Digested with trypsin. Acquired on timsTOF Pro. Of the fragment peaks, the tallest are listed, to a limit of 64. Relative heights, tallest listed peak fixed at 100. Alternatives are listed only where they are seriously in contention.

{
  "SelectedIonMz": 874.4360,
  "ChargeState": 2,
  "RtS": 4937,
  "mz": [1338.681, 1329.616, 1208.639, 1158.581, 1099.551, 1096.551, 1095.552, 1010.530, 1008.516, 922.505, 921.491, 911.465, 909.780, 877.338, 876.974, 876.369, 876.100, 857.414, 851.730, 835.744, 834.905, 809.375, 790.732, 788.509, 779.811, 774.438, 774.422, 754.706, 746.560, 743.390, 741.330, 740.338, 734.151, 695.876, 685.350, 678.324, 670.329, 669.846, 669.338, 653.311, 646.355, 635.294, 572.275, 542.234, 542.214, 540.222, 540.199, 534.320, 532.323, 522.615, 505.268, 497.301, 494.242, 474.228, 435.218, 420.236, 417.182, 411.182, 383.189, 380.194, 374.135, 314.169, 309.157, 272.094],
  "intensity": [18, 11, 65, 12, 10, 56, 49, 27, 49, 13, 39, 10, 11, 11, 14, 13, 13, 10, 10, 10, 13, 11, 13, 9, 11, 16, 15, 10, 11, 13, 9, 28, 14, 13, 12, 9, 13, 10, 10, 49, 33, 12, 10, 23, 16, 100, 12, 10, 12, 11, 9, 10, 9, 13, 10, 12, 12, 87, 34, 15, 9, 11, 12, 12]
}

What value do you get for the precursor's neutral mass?
1746.857 Da, where the mass equals 2 times (m/z − 1.00728).

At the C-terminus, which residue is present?
Arginine (R)

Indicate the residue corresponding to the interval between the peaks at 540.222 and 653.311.
The interval measures 113.089 and matches leucine or isoleucine (L/I), residue mass 113.084.

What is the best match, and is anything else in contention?
(-17.03)-QDALELSSFQNIIMR
Probability correct: 0.90

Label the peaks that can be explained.
- y_4, 532.323
- y_5 +N, 646.355
- y_6 +Q, 774.422
- y_7 +F, 921.491
- y_8 +S, 1008.516
- y_9 +S, 1095.552
- y_10 +L, 1208.639
- y_11^2+ +E, 669.338
- b_4, 411.182
- b_5 +E, 540.222
- b_6 +L, 653.311
- b_7 +S, 740.338
- b_12, 1329.616
- b_6-18, 635.294
- a_4, 383.189
- internal ALE, 314.169
- internal LSSF, 435.218
- y_11^2+ M+1, 669.846
- y_9 M+1, 1096.551

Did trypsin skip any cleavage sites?
It has none.